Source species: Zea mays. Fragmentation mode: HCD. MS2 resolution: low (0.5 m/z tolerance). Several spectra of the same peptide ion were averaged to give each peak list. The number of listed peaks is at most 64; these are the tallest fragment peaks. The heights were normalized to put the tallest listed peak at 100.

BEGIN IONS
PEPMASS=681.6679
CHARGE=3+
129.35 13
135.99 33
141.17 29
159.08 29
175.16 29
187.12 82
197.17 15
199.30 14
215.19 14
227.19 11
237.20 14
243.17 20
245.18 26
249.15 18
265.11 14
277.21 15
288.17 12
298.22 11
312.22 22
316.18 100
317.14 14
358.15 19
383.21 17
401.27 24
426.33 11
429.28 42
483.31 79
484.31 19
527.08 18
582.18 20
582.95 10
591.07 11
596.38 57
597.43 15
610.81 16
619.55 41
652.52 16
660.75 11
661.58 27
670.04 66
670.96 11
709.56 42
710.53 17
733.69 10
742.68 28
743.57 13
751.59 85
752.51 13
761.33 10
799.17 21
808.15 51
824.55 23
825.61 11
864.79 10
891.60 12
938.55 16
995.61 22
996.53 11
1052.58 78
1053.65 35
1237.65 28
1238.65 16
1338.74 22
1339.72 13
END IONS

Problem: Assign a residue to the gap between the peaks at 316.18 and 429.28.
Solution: The distance between the peaks is 113.10, which fits the residue mass of leucine or isoleucine (L/I), 113.08.

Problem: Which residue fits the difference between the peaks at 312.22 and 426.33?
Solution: Measured gap 114.11 versus residue mass 114.04: a match to asparagine (N).

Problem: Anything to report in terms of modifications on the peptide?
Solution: No, none.

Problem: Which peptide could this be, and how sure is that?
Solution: {"ADEIIYTGQGGNDLLGNHR": "99%"}

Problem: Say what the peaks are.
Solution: 175.16 (y1), 312.22 (y2), 426.33 (y3), 483.31 (y4), 596.38 (y5), 709.56 (y6), 824.55 (y7), 938.55 (y8), 995.61 (y9), 1052.58 (y10), 527.08 (y10 2+), 591.07 (y11 2+), 1237.65 (y12), 619.55 (y12 2+), 1338.74 (y13), 670.04 (y13 2+), 751.59 (y14 2+), 808.15 (y15 2+), 864.79 (y16 2+), 187.12 (b2), 316.18 (b3), 429.28 (b4), 288.17 (a3), 401.27 (a4), 135.99 (immonium Y), 484.31 (y4 isotope), 597.43 (y5 isotope), 710.53 (y6 isotope), 825.61 (y7 isotope), 996.53 (y9 isotope), 1053.65 (y10 isotope), 1238.65 (y12 isotope), 1339.72 (y13 isotope)